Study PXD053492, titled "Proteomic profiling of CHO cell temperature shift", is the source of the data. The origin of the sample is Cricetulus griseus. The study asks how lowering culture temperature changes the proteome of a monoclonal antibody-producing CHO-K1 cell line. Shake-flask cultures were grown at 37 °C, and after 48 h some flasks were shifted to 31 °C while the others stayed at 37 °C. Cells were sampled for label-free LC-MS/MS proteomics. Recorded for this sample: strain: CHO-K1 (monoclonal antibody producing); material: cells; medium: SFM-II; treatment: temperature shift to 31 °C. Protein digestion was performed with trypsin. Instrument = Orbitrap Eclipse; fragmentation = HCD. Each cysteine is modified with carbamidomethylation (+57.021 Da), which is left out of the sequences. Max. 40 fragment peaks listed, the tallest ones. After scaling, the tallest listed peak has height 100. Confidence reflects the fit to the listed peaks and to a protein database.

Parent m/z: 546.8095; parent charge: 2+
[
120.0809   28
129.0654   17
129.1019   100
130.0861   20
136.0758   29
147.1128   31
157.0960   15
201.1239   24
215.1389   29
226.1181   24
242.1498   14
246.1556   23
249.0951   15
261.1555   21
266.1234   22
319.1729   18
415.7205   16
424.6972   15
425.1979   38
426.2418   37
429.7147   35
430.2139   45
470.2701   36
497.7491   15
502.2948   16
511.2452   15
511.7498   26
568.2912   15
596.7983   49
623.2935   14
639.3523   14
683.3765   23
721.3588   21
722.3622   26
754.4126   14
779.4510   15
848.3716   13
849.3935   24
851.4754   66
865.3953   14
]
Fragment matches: 129.0654 [b(2)] | 242.1498 [b(3)] | 426.2418 [y(8)++] | 470.2701 [y(4)] | 683.3765 [y(6)] | 754.4126 [y(7)] | 851.4754 [y(8)]
Best match: GALPANVPTPR
Match confidence: 0.99
Alternatives: none close
Modified residues: none
Molecular formula: C48H81N15O14
Mass error: -3.9 ppm
Bonds covered: 5 of 10
Observed mass: 1091.604 Da